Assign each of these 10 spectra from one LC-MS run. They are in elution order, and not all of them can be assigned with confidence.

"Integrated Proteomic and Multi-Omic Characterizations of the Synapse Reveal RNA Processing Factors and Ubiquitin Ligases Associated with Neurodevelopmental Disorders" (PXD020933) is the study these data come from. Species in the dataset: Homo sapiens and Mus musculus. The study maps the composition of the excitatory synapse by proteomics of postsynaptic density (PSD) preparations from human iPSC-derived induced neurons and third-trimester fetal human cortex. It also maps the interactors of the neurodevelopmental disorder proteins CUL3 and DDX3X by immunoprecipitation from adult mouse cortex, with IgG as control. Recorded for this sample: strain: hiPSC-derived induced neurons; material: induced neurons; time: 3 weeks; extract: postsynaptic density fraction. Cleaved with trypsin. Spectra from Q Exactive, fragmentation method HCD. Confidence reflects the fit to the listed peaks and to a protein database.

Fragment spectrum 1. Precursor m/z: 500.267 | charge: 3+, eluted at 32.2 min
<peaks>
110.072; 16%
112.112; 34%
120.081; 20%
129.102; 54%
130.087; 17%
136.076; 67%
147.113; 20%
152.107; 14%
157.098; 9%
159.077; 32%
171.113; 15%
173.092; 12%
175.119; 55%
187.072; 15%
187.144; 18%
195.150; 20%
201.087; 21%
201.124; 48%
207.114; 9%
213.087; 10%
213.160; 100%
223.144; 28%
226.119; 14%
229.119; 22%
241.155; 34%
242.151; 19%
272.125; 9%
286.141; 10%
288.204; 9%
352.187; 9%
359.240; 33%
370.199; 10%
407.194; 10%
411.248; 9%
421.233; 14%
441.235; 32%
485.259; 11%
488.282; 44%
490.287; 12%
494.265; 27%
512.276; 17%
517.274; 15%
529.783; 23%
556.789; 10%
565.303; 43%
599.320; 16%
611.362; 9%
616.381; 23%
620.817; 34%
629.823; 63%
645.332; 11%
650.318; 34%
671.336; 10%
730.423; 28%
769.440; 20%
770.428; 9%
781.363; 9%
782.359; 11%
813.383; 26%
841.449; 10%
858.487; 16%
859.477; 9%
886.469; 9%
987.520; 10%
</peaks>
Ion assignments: 175.119 is y1, 288.204 is y2, 359.240 is y3, 488.282 is y4, 616.381 is y5, 730.423 is y6, 858.487 is y7, 987.520 is y8, 494.265 is y8^2, 529.783 is y9^2, 565.303 is y10^2, 629.823 is y11^2, 241.155 is b2, 370.199 is b3, 441.235 is b4, 512.276 is b5, 841.449 is y7-17, 421.233 is y7-17^2, 485.259 is y8-18^2, 556.789 is y10-17^2, 620.817 is y11-18^2, 671.336 is y12-18^2, 223.144 is b2-18, 352.187 is b3-18, 112.112 is a1, 213.160 is a2, 173.092 is internal EA-28, 201.087 is internal EA, 272.125 is internal EAA
What it could be:
- [Delta:H(2)C(2)]-LTEAAEQNKEAIR [0.85]
Modified residues: an acetaldehyde adduct on the N-terminus

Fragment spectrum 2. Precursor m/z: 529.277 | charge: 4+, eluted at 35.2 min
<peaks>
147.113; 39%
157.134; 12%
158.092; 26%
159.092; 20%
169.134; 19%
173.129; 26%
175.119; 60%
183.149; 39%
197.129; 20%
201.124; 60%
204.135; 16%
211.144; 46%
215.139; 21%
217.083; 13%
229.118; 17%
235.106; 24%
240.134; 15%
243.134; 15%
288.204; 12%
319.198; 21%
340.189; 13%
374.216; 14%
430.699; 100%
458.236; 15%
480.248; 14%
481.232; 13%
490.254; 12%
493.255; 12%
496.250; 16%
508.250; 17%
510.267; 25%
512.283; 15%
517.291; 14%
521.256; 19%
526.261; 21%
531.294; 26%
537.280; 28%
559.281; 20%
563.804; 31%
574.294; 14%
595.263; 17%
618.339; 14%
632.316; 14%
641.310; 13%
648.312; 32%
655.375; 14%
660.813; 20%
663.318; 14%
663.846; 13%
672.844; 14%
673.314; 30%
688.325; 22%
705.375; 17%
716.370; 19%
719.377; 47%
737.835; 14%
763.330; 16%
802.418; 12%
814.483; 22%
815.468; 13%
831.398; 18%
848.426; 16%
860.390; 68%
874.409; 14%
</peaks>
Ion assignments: 147.113 is y1, 204.135 is y2, 517.291 is y5, 618.339 is y6, 705.375 is y7, 458.236 is y9-18^2, 158.092 is a2
What it could be:
- NAIAKDNDIHSEVSTAELGK selected as M+2 [0.40]

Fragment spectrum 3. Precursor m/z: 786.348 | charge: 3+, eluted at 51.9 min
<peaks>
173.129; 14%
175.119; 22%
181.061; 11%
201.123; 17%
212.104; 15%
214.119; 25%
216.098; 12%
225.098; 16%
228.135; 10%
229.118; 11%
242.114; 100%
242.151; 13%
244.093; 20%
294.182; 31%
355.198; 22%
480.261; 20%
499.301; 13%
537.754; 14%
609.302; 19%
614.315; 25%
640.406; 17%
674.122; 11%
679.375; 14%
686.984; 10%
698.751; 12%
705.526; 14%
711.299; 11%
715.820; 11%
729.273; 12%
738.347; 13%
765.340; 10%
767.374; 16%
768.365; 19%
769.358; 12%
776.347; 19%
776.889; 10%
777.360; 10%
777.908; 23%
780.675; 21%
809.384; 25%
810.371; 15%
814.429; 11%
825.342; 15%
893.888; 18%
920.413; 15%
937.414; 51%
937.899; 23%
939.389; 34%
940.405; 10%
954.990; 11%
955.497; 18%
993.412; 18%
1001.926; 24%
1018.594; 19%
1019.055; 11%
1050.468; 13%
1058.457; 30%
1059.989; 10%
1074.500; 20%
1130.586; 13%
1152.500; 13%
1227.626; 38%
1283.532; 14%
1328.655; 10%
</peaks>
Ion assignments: 294.182 is y2, 480.261 is y3, 609.302 is y4, 738.347 is y5, 809.384 is y6, 1074.500 is y8, 537.754 is y8^2, 893.888 is y14^2, 1001.926 is y16^2, 1058.457 is y17^2, 242.114 is b2, 355.198 is b3, 1152.500 is b10, 1283.532 is b11, 939.389 is b16^2, 920.413 is y7-17, 715.820 is y11-17^2, 993.412 is y16-17^2, 777.360 is b7-18, 214.119 is a2, 780.675 is prec-17^3, 216.098 is internal DQ-28, 225.098 is internal SH, 242.151 is internal QL, 244.093 is internal DQ
What it could be:
- [Delta:H(2)C(2)]-SQLESHSDQNMHQAEEWFK [0.75]

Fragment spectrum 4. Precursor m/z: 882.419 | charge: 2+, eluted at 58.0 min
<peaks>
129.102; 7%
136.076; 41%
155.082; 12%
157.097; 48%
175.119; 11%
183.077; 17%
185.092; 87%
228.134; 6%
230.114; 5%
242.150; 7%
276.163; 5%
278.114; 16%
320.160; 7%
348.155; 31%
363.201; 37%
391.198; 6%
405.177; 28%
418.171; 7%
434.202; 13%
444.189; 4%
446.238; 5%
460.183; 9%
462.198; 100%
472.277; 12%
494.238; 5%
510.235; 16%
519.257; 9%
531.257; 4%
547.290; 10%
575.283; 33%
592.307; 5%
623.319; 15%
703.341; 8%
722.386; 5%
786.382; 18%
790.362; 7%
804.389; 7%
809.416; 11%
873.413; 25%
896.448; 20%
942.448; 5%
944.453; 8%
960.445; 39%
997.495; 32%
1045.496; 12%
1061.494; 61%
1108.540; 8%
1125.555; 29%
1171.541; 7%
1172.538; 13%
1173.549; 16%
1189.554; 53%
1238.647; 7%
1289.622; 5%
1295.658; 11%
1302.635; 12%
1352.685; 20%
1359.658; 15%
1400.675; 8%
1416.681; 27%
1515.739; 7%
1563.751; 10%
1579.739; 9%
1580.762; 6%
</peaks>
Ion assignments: 175.119 is y1, 276.163 is y2, 363.201 is y3, 510.235 is y4, 623.319 is y5, 786.382 is y6, 873.413 is y7, 960.445 is y8, 1061.494 is y9, 1189.554 is y10, 1302.635 is y11, 1359.658 is y12, 1416.681 is y13, 1579.739 is y14, 185.092 is b2, 348.155 is b3, 405.177 is b4, 462.198 is b5, 575.283 is b6, 703.341 is b7, 804.389 is b8, 446.238 is y4-64, 722.386 is y6-64, 809.416 is y7-64, 896.448 is y8-64, 997.495 is y9-64, 1125.555 is y10-64, 1171.541 is y10-18, 1295.658 is y12-64, 1352.685 is y13-64, 1515.739 is y14-64, 444.189 is b5-18, 157.097 is a2, 320.160 is a3, 434.202 is a5, 547.290 is a6, 228.134 is internal GGL, 230.114 is internal QT, 242.150 is internal LQ, 278.114 is internal YGG, 391.198 is internal YGGL, 136.076 is immonium Y
What it could be:
- [Delta:H(2)C(2)]-SAYGGLQTSSYLM[Oxidation]STR [0.85]
Modified residues: an acetaldehyde adduct on the N-terminus and oxidation on M13

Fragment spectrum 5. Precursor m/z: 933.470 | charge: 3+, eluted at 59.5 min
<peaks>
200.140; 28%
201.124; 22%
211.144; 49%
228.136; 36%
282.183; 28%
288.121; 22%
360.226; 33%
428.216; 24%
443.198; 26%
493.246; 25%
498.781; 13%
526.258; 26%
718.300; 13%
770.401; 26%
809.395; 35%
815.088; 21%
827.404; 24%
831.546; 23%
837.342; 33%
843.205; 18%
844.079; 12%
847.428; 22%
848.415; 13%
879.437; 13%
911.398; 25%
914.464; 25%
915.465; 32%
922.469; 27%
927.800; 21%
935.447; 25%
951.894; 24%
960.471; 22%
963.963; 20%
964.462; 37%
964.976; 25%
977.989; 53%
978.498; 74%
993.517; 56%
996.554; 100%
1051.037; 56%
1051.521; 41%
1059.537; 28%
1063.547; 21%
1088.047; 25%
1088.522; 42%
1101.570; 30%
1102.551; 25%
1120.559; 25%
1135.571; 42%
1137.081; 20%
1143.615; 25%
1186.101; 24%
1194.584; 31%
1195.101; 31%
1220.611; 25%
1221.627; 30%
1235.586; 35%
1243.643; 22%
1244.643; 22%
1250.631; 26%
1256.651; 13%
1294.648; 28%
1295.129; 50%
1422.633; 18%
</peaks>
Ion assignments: 996.554 is y10, 498.781 is y10^2, 879.437 is y17^2, 978.498 is y19^2, 1088.522 is y21^2, 1250.631 is y25^2, 914.464 is y27^3, 1221.627 is y12-17, 827.404 is y16-17^2, 1051.521 is y20-17^2, 493.246 is b6-17, 922.469 is b10-18, 927.800 is prec-17^3, 228.136 is internal GLG
What it could be:
- GLQGPGLGYPTSSTEDLQ[Deamidated]PGHSSASLIK [0.20]
- GLQ[Deamidated]GPGLGYPTSSTEDLQPGHSSASLIK [0.20]
- GLQGPGLGYPTSSTEDLQPGHSSASLIK selected as M+1 [0.15]

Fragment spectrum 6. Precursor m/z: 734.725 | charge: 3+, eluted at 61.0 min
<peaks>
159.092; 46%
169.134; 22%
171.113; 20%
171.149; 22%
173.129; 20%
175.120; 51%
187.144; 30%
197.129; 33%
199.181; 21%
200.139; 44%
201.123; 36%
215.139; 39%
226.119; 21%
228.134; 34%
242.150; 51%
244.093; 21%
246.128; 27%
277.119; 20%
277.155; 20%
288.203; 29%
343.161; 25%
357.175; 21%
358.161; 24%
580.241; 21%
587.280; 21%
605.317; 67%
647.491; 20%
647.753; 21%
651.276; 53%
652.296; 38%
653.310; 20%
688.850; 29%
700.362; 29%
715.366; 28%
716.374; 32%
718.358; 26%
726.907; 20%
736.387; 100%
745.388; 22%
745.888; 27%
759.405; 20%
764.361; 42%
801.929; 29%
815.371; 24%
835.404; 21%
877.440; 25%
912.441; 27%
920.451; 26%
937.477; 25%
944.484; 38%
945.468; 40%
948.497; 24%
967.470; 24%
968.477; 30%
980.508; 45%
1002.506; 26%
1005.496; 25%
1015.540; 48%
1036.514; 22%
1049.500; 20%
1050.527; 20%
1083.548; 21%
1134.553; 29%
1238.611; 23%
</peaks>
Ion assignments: 175.120 is y1, 580.241 is y4, 651.276 is y5, 764.361 is y6, 877.440 is y7, 1005.496 is y8, 1134.553 is y9, 688.850 is y11^2, 745.388 is y12^2, 801.929 is y13^2, 980.508 is y16^2, 242.150 is b2, 357.175 is b3, 587.280 is y5-64, 700.362 is y6-64, 736.387 is y12-18^2, 358.161 is internal DEL, 745.888 is y12^2+i
What it could be:
- LQDELLLNKEQLLAEM[Oxidation]ER selected as M+1 [0.99]
Modified residues: oxidation on M16

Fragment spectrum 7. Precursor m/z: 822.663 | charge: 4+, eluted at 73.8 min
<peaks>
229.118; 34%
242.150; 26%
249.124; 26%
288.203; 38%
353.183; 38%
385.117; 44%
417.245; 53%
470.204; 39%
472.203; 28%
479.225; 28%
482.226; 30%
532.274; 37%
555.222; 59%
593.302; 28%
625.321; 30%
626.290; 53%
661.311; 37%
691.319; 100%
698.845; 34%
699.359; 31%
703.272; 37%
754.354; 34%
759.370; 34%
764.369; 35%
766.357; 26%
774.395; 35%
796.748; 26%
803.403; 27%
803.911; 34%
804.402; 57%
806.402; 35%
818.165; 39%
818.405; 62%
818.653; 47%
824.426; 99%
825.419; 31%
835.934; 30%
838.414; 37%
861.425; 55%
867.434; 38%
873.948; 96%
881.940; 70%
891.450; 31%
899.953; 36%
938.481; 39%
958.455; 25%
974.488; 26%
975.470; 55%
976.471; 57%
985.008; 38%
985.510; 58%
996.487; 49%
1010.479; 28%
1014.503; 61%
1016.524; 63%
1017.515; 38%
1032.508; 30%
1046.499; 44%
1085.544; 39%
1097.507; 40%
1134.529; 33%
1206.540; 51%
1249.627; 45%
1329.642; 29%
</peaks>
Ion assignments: 288.203 is y2, 417.245 is y3, 532.274 is y4, 661.311 is y5, 774.395 is y6, 1016.524 is y8, 838.414 is y14^2, 881.940 is y15^2, 938.481 is y16^2, 242.150 is b2, 1329.642 is y23-18^2, 353.183 is b3-17, 482.226 is b4-17, 818.165 is prec-18^4, 818.405 is prec-17^4, 818.653 is prec-17^4+i
What it could be:
- QLQELEDKQNADISAMQDTINKLEN[Deamidated]ELR [0.90]
Modified residues: deamidation on N25

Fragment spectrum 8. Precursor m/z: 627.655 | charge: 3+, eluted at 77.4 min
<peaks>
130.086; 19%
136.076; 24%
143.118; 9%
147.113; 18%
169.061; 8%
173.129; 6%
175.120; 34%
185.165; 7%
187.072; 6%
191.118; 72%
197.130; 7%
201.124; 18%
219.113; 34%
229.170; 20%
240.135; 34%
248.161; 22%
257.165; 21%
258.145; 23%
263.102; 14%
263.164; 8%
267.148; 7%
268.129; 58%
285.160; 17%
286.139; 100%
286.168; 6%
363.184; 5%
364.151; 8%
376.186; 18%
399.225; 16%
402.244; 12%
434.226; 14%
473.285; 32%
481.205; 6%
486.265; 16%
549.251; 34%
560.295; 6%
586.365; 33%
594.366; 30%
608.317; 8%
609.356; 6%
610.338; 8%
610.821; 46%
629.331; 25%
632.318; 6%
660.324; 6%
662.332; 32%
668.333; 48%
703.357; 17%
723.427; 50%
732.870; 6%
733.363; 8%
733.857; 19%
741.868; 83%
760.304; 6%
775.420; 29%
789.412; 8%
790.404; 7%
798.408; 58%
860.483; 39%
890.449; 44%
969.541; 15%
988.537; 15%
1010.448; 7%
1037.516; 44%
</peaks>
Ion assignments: 175.120 is y1, 402.244 is y3, 473.285 is y4, 586.365 is y5, 723.427 is y6, 860.483 is y7, 988.537 is y8, 560.295 is y9^2, 610.821 is y10^2, 668.333 is y11^2, 741.868 is y12^2, 798.408 is y13^2, 187.072 is b2, 286.139 is b3, 399.225 is b4, 486.265 is y8-17^2, 732.870 is y12-18^2, 733.363 is y12-17^2, 789.412 is y13-18^2, 169.061 is b2-18, 268.129 is b3-18, 258.145 is a3, 263.102 is internal FD, 364.151 is internal FDT, 376.186 is internal LFD
What it could be:
- [Formyl]-ASVLFDTMQHHLALNR [0.65]
- AS[Formyl]VLFDTMQHHLALNR [0.25]
Same sequence; the site is what is uncertain.

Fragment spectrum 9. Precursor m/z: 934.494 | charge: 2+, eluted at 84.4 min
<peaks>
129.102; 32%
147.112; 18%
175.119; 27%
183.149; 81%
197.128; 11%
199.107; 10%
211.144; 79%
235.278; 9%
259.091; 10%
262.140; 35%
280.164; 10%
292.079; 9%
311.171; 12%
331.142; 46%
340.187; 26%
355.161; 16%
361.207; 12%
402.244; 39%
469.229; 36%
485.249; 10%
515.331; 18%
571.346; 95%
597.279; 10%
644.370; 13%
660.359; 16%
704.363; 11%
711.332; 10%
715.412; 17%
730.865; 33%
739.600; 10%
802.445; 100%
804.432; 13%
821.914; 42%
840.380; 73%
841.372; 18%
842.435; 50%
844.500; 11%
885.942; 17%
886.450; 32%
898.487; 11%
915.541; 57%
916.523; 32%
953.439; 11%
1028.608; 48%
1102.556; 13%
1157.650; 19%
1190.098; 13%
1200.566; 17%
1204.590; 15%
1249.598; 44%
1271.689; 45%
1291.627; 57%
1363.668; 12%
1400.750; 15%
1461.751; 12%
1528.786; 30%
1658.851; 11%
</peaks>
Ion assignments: 175.119 is y1, 402.244 is y4, 515.331 is y5, 644.370 is y6, 715.412 is y7, 802.445 is y8, 915.541 is y9, 1028.608 is y10, 1157.650 is y11, 1271.689 is y12, 1528.786 is y14, 211.144 is b2, 340.187 is b3, 469.229 is b4, 597.279 is b5, 711.332 is b6, 840.380 is b7, 953.439 is b8, 898.487 is y9-17, 183.149 is a2, 259.091 is internal EE
What it could be:
- [Delta:H(2)C(2)]-ALEEQNELLSAELGGLR [0.85]
Modified residues: an acetaldehyde adduct on the N-terminus

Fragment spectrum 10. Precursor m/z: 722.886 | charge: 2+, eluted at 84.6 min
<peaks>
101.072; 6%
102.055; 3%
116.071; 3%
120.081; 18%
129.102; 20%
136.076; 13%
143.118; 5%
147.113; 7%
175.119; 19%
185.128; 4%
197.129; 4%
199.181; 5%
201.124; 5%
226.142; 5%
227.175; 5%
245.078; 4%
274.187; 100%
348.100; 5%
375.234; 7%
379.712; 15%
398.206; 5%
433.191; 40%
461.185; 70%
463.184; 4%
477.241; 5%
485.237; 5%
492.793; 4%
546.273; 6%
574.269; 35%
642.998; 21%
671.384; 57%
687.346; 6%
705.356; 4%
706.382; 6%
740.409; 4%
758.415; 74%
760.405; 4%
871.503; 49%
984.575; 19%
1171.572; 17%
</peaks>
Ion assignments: 175.119 is y1, 274.187 is y2, 671.384 is y6, 758.415 is y7, 379.712 is y7^2, 871.503 is y8, 984.575 is y9, 492.793 is y9^2, 348.100 is b3, 461.185 is b4, 574.269 is b5, 687.346 is b6, 1171.572 is b11, 740.409 is y7-18, 433.191 is a4, 546.273 is a5, 199.181 is internal LL-28, 201.124 is internal LS, 227.175 is internal LL, 398.206 is internal PGKD, 120.081 is immonium F
What it could be:
- C[Pyro-carbamidomethyl]FGLLLSPGKDVR [0.70]